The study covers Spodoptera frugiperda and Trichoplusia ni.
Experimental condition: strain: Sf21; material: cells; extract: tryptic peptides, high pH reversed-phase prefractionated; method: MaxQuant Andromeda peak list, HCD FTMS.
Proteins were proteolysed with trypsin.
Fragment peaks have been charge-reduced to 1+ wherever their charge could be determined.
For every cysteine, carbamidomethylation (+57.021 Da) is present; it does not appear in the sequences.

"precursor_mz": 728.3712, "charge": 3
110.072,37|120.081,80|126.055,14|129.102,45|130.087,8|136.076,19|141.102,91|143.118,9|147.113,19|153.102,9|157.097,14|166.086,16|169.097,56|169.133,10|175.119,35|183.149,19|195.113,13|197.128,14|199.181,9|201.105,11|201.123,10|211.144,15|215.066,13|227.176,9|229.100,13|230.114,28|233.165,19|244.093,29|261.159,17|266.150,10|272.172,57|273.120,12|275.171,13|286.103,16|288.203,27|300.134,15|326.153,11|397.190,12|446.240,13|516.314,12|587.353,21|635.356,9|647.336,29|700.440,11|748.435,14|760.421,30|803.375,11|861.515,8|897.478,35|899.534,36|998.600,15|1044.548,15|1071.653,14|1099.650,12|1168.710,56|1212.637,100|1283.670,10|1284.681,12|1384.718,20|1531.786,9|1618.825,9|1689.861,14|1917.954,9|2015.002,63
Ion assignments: y1 = 175.119 | y2 = 288.203 | y5 = 647.336 | y6 = 760.421 | y7 = 897.478 | y8 = 1044.548 | y10 = 1212.637 | y11 = 1283.670 | y12 = 1384.718 | y13 = 1531.786 | y14 = 1618.825 | y15 = 1689.861 | y17 = 1917.954 | y18 = 2015.002 | b2 = 169.097 | b3 = 266.150 | a2 = 141.102 | PP internal = 195.113 | PM-CO internal = 201.105 | PM internal = 229.100 | PPM internal = 326.153 | PPMA internal = 397.190 | immonium H = 110.072 | immonium F = 120.081 | y11 M+1 = 1284.681
Shortlist:
  APPPMASFTAPAFHLTEELR - 99%
Bonds covered: 14 of 19; Precursor neutral mass: 2182.092 Da; Residues the ladder does not order: A1-P2, P4-M5, P11-A12, T16-E18